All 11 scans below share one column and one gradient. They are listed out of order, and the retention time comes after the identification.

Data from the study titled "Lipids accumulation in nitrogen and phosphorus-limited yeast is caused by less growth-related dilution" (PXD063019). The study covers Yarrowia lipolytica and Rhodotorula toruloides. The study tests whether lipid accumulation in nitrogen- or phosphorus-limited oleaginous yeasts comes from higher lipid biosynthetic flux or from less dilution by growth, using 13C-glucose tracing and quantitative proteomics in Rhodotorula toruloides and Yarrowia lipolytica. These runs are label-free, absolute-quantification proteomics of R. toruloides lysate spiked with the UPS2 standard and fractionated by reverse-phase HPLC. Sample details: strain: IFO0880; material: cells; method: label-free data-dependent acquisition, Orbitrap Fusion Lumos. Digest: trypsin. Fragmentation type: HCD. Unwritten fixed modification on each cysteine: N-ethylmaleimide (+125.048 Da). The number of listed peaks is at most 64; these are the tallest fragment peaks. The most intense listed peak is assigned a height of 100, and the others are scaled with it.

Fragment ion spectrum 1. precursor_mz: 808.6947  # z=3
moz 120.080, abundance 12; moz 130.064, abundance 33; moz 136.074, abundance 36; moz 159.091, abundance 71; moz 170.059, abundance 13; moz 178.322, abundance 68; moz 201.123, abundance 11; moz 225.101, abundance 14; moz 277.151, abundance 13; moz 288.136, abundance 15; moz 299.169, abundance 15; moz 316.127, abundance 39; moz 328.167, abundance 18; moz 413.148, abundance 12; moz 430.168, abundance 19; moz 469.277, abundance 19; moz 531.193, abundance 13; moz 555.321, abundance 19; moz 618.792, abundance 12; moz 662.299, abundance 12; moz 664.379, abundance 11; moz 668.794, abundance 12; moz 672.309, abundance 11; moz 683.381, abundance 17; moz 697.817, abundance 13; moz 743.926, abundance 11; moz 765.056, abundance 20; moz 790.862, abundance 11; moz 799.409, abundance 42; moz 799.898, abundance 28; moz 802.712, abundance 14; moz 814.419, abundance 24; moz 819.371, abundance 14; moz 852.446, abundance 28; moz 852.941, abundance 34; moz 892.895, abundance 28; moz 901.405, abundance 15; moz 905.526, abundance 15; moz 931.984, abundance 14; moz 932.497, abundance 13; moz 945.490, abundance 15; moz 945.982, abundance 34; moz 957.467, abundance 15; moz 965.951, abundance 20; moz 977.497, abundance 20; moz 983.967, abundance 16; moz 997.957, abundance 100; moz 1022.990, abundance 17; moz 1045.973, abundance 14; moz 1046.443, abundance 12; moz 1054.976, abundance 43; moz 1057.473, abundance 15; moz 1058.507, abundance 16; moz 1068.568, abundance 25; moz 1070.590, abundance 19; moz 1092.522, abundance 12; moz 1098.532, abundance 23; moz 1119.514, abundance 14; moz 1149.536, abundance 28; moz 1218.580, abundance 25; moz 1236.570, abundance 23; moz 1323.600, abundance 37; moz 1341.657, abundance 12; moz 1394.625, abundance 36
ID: WENPLM(+15.99)GWASSGDYMQGTHLK
Confidence: 99%
Competing matches: none found
Explained peaks: 555.321: y5 | 683.381: y6 +Q | 814.419: y7 +M | 977.497: y8 +Y | 1092.522: y9 +D | 1149.536: y10 +G | 1236.570: y11 +S | 618.792: y11²⁺ | 1323.600: y12 +S | 662.299: y12²⁺ | 1394.625: y13 +A | 697.817: y13²⁺ | 790.862: y14²⁺ +W | 819.371: y15²⁺ +G | 892.895: y16²⁺ +M(+15.99) | 997.957: y18²⁺ +PL | 1054.976: y19²⁺ +N | 1119.514: y20²⁺ +E | 316.127: b2 +WE | 430.168: b3 +N | 1218.580: y11-H2O | 965.951: y18-CH4SO²⁺ | 1045.973: y19-H2O²⁺ | 413.148: b3-NH3 | 288.136: a2 | 136.074: imm(Y) | 159.091: imm(W)
Retention time: 76.4 min

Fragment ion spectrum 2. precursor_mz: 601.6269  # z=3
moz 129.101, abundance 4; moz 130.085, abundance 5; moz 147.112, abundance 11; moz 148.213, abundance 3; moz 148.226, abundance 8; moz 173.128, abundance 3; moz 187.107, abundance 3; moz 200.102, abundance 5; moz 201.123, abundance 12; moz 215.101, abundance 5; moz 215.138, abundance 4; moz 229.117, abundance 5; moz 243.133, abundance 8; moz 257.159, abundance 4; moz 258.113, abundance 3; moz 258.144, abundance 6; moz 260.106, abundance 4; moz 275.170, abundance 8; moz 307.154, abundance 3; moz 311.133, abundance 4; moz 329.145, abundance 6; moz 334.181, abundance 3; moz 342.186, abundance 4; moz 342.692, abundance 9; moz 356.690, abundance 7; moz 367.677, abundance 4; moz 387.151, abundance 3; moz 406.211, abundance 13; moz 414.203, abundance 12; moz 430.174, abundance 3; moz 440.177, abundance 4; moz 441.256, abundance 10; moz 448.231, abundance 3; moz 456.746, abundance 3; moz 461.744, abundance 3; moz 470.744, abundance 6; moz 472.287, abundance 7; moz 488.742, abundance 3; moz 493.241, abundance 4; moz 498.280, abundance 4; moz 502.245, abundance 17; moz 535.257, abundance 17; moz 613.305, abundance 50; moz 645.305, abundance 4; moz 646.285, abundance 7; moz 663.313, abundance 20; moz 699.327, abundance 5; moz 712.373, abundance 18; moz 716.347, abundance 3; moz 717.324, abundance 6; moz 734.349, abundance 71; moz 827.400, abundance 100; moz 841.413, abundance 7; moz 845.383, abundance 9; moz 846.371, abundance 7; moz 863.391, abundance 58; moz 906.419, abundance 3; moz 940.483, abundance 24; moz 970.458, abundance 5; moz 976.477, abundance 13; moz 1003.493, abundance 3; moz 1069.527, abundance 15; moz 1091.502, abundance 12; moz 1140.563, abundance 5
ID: GRQVGDVDLEAQEMQK
Confidence: 99%
Competing matches: none found
Explained peaks: 147.112: y1 +K | 275.170: y2 +Q | 406.211: y3 +M | 535.257: y4 +E | 663.313: y5 +Q | 734.349: y6 +A | 367.677: y6²⁺ | 863.391: y7 +E | 976.477: y8 +L | 488.742: y8²⁺ | 1091.502: y9 +D | 342.186: b3 +GRQ | 441.256: b4 +V | 498.280: b5 +G | 613.305: b6 +D | 307.154: b6²⁺ | 712.373: b7 +V | 356.690: b7²⁺ | 827.400: b8 +D | 414.203: b8²⁺ | 940.483: b9 +L | 470.744: b9²⁺ | 1069.527: b10 +E | 1140.563: b11 +A | 129.101: y1-H2O | 130.085: y1-NH3 | 257.159: y2-H2O | 258.144: y2-NH3 | 645.305: y5-H2O | 646.285: y5-NH3 | 717.324: y6-NH3 | 845.383: y7-H2O | 846.371: y7-NH3 | 461.744: b9-H2O²⁺ | 187.107: internal DV-CO | 200.102: internal AQ | 201.123: internal DL-CO | 215.101: internal DV | 215.138: internal LE-CO | 229.117: internal DL | 243.133: internal LE | 260.106: internal MQ | 311.133: internal EAQ-H2O | 329.145: internal EAQ | 387.151: internal GDVD
Retention time: 42.7 min

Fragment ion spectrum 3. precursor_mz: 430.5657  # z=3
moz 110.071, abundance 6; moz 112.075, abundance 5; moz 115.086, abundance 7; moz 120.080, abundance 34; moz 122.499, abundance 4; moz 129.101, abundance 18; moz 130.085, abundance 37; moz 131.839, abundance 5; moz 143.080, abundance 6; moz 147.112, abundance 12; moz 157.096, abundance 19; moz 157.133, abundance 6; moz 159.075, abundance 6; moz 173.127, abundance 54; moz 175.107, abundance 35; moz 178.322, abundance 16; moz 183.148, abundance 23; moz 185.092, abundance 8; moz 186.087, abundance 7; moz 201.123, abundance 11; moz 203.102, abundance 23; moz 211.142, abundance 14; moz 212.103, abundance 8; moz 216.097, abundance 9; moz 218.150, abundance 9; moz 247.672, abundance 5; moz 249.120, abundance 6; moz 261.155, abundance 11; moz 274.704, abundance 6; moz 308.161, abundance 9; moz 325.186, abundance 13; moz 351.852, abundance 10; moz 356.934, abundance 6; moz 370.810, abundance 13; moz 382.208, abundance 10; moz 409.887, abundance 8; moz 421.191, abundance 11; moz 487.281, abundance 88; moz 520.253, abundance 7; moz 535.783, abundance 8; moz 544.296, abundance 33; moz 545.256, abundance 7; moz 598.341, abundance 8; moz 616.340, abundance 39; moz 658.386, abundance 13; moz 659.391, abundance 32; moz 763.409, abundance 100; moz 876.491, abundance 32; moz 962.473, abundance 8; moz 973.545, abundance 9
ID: TTNPLFESRPK
Confidence: 99%
Competing matches: none found
Explained peaks: 147.112: y1 +K | 616.340: y5 | 763.409: y6 +F | 382.208: y6²⁺ | 876.491: y7 +L | 973.545: y8 +P | 487.281: y8²⁺ | 325.186: y8³⁺ | 544.296: y9²⁺ +N | 203.102: b2 +TT | 129.101: y1-H2O | 130.085: y1-NH3 | 535.783: y9-NH3²⁺ | 185.092: b2-H2O | 175.107: a2 | 183.148: internal PL-CO | 211.142: internal PL | 212.103: internal NP | 216.097: internal TN | 520.253: internal FESR | 120.080: imm(F)
Retention time: 37.8 min

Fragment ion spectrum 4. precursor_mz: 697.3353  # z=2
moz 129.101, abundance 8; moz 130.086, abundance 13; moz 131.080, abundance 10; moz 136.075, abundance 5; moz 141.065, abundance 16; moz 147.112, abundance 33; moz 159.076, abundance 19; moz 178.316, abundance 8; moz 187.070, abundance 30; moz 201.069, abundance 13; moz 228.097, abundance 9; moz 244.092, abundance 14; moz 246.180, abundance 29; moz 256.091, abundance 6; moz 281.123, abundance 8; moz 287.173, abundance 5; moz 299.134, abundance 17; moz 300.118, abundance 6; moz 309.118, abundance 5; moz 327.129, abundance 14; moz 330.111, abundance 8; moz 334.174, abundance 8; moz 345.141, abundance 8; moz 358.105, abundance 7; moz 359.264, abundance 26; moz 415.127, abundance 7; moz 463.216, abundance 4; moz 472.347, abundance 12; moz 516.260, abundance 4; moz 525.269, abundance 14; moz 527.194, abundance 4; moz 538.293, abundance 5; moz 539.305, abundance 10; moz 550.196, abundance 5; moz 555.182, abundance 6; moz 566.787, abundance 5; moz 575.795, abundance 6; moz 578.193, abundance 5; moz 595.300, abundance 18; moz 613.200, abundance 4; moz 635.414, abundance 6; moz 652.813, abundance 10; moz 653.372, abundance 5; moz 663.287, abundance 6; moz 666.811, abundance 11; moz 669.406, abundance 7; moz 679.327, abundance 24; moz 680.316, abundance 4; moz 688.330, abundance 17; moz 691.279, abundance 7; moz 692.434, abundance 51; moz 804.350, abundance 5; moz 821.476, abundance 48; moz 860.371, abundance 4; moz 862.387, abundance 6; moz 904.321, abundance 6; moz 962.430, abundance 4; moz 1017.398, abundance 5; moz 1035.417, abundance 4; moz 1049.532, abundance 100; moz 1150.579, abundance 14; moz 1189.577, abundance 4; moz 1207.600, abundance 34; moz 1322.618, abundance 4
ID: ADGTCEGYIIVK
Confidence: 99%
Competing matches: none found
Explained peaks: 147.112: y1 +K | 246.180: y2 +V | 359.264: y3 +I | 472.347: y4 +I | 635.414: y5 +Y | 692.434: y6 +G | 821.476: y7 +E | 1049.532: y8 +C | 525.269: y8²⁺ | 1150.579: y9 +T | 575.795: y9²⁺ | 1207.600: y10 +G | 1322.618: y11 +D | 187.070: b2 +AD | 244.092: b3 +G | 345.141: b4 +T | 1035.417: b9 | 129.101: y1-H2O | 130.086: y1-NH3 | 516.260: y8-H2O²⁺ | 566.787: y9-H2O²⁺ | 1189.577: y10-H2O | 595.300: y10-H2O²⁺ | 652.813: y11-H2O²⁺ | 327.129: b4-H2O | 555.182: b5-H2O | 904.321: b8-H2O | 1017.398: b9-H2O | 159.076: a2 | 688.330: p-H2O²⁺ | 330.111: internal TC | 334.174: internal GYI | 358.105: internal CE | 415.127: internal CEG | 463.216: internal EGYI | 578.193: internal CEGY | 136.075: imm(Y)
Retention time: 59.8 min

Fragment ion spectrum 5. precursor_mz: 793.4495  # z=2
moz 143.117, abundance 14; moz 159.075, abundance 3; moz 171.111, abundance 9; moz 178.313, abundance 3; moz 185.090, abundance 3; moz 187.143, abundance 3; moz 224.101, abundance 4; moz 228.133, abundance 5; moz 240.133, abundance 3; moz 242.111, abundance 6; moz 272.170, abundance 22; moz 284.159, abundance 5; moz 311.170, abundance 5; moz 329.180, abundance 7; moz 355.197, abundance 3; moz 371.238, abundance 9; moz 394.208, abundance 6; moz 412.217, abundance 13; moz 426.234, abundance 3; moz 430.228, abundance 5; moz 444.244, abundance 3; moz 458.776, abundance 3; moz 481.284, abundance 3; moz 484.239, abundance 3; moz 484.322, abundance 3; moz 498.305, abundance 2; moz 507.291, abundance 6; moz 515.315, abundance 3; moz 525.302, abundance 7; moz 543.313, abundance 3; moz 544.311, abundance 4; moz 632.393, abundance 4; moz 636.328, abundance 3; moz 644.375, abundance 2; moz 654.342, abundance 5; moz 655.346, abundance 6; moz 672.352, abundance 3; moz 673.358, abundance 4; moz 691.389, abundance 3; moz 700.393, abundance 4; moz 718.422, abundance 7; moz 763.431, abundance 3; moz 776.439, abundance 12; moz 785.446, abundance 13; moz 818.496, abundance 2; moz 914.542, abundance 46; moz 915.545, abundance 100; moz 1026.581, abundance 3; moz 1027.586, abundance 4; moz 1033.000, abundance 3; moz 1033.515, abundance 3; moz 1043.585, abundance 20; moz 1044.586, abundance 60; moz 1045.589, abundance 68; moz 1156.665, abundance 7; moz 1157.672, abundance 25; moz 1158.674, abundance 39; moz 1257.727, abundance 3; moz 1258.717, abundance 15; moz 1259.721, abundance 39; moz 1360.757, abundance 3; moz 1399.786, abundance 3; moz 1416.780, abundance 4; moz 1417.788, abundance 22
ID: AVGTTIEPVSFIVPR
Confidence: 99%
Competing matches: none found
Explained peaks: 272.170: y2 +PR | 371.238: y3 +V | 484.322: y4 +I | 718.422: y6 +SF | 914.542: y8 +PV | 1043.585: y9 +E | 1156.665: y10 +I | 171.111: b2 +AV | 228.133: b3 +G | 329.180: b4 +T | 430.228: b5 +T | 543.313: b6 +I | 672.352: b7 +E | 311.170: b4-H2O | 412.217: b5-H2O | 525.302: b6-H2O | 654.342: b7-H2O | 143.117: a2 | 515.315: a6 | 284.159: internal PVS | 544.311: internal PVSFI
Retention time: 79.7 min

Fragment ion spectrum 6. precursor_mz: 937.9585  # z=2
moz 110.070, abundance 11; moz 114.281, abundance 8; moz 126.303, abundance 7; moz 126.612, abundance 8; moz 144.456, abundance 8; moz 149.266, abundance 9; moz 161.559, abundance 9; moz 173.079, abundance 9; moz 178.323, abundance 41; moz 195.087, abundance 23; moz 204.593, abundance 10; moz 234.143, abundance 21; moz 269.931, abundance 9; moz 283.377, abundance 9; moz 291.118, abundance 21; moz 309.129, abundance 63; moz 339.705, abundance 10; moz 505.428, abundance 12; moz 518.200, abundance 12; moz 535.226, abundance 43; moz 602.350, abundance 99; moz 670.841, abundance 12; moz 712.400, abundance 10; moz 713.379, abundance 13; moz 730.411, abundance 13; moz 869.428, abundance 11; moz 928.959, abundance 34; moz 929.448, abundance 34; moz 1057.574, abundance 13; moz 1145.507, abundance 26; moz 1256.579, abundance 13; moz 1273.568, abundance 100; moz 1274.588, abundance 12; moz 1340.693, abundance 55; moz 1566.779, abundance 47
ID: HGNPEPWNNVQPGTLSK
Confidence: 99%
Competing matches: none found
Explained peaks: 234.143: y2 +SK | 602.350: y6 | 730.411: y7 +Q | 1057.574: y10 +NNV | 1340.693: y12 +PW | 670.841: y12²⁺ | 1566.779: y14 +PE | 869.428: y16²⁺ +GN | 195.087: b2 +HG | 309.129: b3 +N | 535.226: b5 +PE | 1145.507: b10 | 1273.568: b11 +Q | 712.400: y7-H2O | 713.379: y7-NH3 | 291.118: b3-H2O | 518.200: b5-NH3 | 928.959: p-H2O²⁺ | 929.448: p-NH3²⁺ | 110.070: imm(H)
Retention time: 46.8 min

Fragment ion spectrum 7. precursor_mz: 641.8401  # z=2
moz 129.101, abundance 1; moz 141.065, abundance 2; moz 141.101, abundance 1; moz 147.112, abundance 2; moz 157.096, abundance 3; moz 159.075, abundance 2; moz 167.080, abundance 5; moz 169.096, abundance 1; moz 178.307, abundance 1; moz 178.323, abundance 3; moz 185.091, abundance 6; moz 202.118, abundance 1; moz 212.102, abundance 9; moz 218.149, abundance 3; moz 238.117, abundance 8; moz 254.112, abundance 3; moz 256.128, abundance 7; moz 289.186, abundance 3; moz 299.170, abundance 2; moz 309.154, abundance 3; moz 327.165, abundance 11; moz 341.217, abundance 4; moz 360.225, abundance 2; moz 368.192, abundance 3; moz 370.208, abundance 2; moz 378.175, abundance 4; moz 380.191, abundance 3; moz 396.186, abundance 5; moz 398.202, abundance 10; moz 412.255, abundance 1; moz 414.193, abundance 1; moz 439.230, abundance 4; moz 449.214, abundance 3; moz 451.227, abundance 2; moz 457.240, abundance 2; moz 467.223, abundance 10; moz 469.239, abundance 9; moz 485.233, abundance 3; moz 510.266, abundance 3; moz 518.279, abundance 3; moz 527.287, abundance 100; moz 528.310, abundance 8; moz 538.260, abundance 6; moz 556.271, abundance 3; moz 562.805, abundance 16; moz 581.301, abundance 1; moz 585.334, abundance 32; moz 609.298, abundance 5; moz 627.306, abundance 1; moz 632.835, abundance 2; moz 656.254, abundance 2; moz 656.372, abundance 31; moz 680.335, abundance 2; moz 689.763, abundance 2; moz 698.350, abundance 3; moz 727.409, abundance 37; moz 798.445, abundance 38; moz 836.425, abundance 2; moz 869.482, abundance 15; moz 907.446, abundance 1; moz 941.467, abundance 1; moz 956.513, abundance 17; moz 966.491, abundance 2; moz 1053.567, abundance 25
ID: ASAPSAAAAGPAAAAK
Confidence: 99%
Competing matches: none found
Explained peaks: 147.112: y1 +K | 218.149: y2 +A | 289.186: y3 +A | 360.225: y4 +A | 528.310: y6 +PA | 585.334: y7 +G | 656.372: y8 +A | 727.409: y9 +A | 798.445: y10 +A | 869.482: y11 +A | 956.513: y12 +S | 1053.567: y13 +P | 527.287: y13²⁺ | 562.805: y14²⁺ +A | 159.075: b2 +AS | 327.165: b4 +AP | 414.193: b5 +S | 485.233: b6 +A | 556.271: b7 +A | 627.306: b8 +A | 698.350: b9 +A | 129.101: y1-H2O | 518.279: y13-H2O²⁺ | 141.065: b2-H2O | 212.102: b3-H2O | 309.154: b4-H2O | 396.186: b5-H2O | 467.223: b6-H2O | 538.260: b7-H2O | 609.298: b8-H2O | 680.335: b9-H2O | 202.118: a3 | 299.170: a4 | 457.240: a6 | 632.835: p-H2O²⁺ | 141.101: internal AP-CO | 157.096: internal PS-CO | 167.080: internal PS-H2O | 169.096: internal AP | 185.091: internal PS | 238.117: internal SAP-H2O | 256.128: internal SAP | 398.202: internal PSAAA | 469.239: internal PSAAAA
Retention time: 24.7 min

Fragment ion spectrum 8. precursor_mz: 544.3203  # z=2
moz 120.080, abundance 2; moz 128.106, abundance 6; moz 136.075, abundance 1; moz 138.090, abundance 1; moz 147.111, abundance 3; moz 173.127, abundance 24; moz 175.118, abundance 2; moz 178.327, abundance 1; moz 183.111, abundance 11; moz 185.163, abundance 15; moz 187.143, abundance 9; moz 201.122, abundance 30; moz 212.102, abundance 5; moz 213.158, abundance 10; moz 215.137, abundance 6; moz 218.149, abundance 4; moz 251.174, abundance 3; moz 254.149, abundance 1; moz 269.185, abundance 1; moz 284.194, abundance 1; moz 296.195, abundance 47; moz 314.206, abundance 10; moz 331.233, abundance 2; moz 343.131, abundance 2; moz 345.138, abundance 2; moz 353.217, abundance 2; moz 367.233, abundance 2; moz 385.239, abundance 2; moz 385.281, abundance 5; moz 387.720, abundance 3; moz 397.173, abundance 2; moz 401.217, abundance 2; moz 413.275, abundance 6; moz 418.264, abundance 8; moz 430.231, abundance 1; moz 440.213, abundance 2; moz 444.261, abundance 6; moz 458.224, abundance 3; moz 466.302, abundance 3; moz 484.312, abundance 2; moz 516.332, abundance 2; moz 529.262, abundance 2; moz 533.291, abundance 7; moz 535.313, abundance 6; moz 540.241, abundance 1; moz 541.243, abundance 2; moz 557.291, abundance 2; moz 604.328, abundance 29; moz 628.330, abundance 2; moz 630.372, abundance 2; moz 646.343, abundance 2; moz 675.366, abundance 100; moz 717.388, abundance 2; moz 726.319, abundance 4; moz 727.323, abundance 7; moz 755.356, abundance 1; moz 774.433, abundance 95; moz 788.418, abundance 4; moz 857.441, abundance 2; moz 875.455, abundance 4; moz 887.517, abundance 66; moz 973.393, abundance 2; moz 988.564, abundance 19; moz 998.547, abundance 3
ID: VTIVAADSLAK
Confidence: 99%
Competing matches: none found
Explained peaks: 147.111: y1 +K | 218.149: y2 +A | 331.233: y3 +L | 418.264: y4 +S | 533.291: y5 +D | 604.328: y6 +A | 675.366: y7 +A | 774.433: y8 +V | 387.720: y8²⁺ | 887.517: y9 +I | 444.261: y9²⁺ | 988.564: y10 +T | 201.122: b2 +VT | 314.206: b3 +I | 413.275: b4 +V | 484.312: b5 +A | 183.111: b2-H2O | 296.195: b3-H2O | 466.302: b5-H2O | 173.127: a2 | 385.281: a4 | 535.313: p-H2O²⁺ | 185.163: internal IV-CO | 187.143: internal TI-CO | 213.158: internal IV | 215.137: internal TI | 284.194: internal IVA | 345.138: internal AADS
Retention time: 49.2 min

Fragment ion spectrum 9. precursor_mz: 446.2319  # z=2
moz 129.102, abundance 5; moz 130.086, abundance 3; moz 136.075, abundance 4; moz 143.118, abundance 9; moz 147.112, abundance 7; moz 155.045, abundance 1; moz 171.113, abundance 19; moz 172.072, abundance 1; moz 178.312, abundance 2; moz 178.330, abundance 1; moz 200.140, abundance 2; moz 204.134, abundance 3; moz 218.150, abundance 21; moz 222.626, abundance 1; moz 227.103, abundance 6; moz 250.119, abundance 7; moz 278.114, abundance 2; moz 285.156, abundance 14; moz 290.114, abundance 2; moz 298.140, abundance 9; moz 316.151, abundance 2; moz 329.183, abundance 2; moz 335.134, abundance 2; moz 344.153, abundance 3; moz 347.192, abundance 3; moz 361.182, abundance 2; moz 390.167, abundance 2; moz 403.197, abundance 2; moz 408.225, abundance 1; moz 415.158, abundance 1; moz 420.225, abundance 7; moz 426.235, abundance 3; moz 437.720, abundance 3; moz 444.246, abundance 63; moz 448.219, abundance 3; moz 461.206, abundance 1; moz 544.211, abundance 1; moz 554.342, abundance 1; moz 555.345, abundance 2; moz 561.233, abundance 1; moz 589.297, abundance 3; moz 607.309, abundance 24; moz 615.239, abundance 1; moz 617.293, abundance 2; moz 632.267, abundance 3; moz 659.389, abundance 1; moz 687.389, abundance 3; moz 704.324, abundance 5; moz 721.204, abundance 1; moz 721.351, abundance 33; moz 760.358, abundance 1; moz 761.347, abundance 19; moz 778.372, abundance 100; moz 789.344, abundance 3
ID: LGNYPEAK
Confidence: 99%
Competing matches: none found
Explained peaks: 147.112: y1 +K | 218.150: y2 +A | 347.192: y3 +E | 444.246: y4 +P | 222.626: y4²⁺ | 607.309: y5 +Y | 721.351: y6 +N | 361.182: y6²⁺ | 778.372: y7 +G | 171.113: b2 +LG | 285.156: b3 +N | 448.219: b4 +Y | 129.102: y1-H2O | 130.086: y1-NH3 | 200.140: y2-H2O | 329.183: y3-H2O | 426.235: y4-H2O | 589.297: y5-H2O | 704.324: y6-NH3 | 760.358: y7-H2O | 761.347: y7-NH3 | 143.118: a2 | 420.225: a4 | 437.720: p-NH3²⁺ | 172.072: internal GN | 227.103: internal PE | 250.119: internal NY-CO | 278.114: internal NY | 298.140: internal PEA | 335.134: internal GNY | 390.167: internal YPE | 461.206: internal YPEA | 136.075: imm(Y)
Retention time: 22.0 min

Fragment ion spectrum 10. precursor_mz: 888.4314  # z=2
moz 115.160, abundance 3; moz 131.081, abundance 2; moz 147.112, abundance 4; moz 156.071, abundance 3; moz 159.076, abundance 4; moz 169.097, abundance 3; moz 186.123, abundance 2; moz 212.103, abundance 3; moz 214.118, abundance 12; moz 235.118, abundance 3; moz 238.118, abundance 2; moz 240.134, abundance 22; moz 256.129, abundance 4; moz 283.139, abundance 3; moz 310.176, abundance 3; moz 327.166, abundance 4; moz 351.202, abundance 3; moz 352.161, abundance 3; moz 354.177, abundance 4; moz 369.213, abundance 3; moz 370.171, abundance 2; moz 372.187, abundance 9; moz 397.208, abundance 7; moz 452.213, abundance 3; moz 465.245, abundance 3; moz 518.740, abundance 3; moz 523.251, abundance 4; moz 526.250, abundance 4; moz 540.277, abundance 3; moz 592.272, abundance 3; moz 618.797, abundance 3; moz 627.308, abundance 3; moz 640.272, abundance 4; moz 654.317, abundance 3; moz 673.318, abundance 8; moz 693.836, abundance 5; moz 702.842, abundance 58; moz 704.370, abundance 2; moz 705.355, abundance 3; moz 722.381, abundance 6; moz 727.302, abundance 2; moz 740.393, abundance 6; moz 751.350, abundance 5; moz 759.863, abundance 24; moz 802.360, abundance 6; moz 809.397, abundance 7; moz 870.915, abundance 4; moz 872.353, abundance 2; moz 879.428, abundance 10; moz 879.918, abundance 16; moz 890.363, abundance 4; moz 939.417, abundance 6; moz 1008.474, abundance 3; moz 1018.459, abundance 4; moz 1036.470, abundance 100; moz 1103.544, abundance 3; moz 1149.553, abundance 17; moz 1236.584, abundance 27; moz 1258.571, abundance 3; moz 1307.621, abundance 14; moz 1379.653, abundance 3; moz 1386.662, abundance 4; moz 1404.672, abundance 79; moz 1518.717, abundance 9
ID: GTVNPASLPHEFESYK
Confidence: 99%
Competing matches: none found
Explained peaks: 147.112: y1 +K | 310.176: y2 +Y | 397.208: y3 +S | 526.250: y4 +E | 673.318: y5 +F | 802.360: y6 +E | 939.417: y7 +H | 1036.470: y8 +P | 518.740: y8²⁺ | 1149.553: y9 +L | 1236.584: y10 +S | 618.797: y10²⁺ | 1307.621: y11 +A | 654.317: y11²⁺ | 1404.672: y12 +P | 702.842: y12²⁺ | 1518.717: y13 +N | 759.863: y13²⁺ | 809.397: y14²⁺ +V | 159.076: b2 +GT | 372.187: b4 +VN | 540.277: b6 +PA | 627.308: b7 +S | 740.393: b8 +L | 1103.544: b11 +PHE | 1379.653: b13 +FE | 1018.459: y8-H2O | 1386.662: y12-H2O | 693.836: y12-H2O²⁺ | 751.350: y13-NH3²⁺ | 240.134: b3-H2O | 354.177: b4-H2O | 452.213: b5-NH3 | 523.251: b6-NH3 | 722.381: b8-H2O | 131.081: a2 | 879.428: p-H2O²⁺ | 879.918: p-NH3²⁺ | 169.097: internal PA | 186.123: internal VN-CO | 212.103: internal NP | 214.118: internal VN | 235.118: internal PH | 238.118: internal PAS-H2O | 256.129: internal PAS | 283.139: internal NPA | 369.213: internal PASL | 370.171: internal NPAS | 640.272: internal PHEFE | 727.302: internal PHEFES
Retention time: 55.6 min

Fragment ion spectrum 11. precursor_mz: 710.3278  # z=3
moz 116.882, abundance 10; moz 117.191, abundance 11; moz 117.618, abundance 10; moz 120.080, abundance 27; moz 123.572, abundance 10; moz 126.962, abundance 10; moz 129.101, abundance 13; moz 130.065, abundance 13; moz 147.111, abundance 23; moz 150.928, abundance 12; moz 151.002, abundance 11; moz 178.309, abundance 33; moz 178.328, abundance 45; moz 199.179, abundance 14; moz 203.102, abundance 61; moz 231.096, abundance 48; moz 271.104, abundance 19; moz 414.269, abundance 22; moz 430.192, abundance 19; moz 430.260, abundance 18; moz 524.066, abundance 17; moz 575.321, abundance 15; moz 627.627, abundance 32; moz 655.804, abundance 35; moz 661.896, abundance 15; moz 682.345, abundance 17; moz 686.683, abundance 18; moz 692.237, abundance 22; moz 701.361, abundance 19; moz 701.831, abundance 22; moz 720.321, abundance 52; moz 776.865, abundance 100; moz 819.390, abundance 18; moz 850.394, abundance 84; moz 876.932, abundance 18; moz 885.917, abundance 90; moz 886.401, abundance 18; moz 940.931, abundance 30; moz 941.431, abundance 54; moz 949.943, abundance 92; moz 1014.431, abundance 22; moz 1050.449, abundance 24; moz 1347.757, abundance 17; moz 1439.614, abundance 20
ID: TEQAFLEFLNEHCGTHK
Confidence: 99%
Competing matches: none found
Explained peaks: 147.111: y1 +K | 1050.449: y8 | 655.804: y10²⁺ +FL | 1439.614: y11 +E | 720.321: y11²⁺ | 776.865: y12²⁺ +L | 850.394: y13²⁺ +F | 885.917: y14²⁺ +A | 949.943: y15²⁺ +Q | 231.096: b2 +TE | 430.192: b4 +QA | 819.390: b7 +FLE | 129.101: y1-H2O | 940.931: y15-H2O²⁺ | 941.431: y15-NH3²⁺ | 203.102: a2 | 120.080: imm(F)
Retention time: 75.5 min